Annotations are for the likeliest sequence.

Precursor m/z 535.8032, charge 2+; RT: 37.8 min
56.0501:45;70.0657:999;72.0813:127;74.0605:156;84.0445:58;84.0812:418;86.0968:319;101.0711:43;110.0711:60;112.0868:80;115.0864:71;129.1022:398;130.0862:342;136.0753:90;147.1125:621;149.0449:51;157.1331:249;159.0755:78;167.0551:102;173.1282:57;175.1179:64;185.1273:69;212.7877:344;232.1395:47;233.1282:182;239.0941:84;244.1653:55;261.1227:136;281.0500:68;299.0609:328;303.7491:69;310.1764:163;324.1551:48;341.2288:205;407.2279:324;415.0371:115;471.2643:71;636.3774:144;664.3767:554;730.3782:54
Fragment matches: y1 (147.1125); y2 (310.1764); y3 (407.2279); y6 (730.3782); b2 (185.1273); b3 (341.2288); b6 (664.3767); y1-H2O (129.1022); y1-NH3 (130.0862); a2 (157.1331); a6 (636.3774); internal PY-CO (233.1282); internal PY (261.1227); internal PPE (324.1551); imm(P) (70.0657); imm(E-H2O) (84.0445); imm(K-NH3) (84.0812); imm(L/I) (86.0968); imm(R-NH3) (112.0868); imm(Y) (136.0753)
Rank 1: AIRPPEPYK
Match confidence: 0.99
Molecular formula: C50H79N13O13; Intensity explained: 73%; Species: Fructobacillus tropaeoli; Precursor neutral mass: 1069.592 Da; Order not fixed by the main ion series: A1-I2, P4-E6

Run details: This one is from Fructobacillus tropaeoli. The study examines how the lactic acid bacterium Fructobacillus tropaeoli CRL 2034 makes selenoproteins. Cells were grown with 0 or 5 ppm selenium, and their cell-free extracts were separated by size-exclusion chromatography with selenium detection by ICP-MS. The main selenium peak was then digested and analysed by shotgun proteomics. Sample details: strain: CRL 2034; material: cell-free extract; medium: MRSf; time: 24 h growth; extract: size-exclusion chromatography selenium peak fraction, trypsin digest. Protease: trypsin. Which instrument and fragmentation? Q Exactive HF and HCD.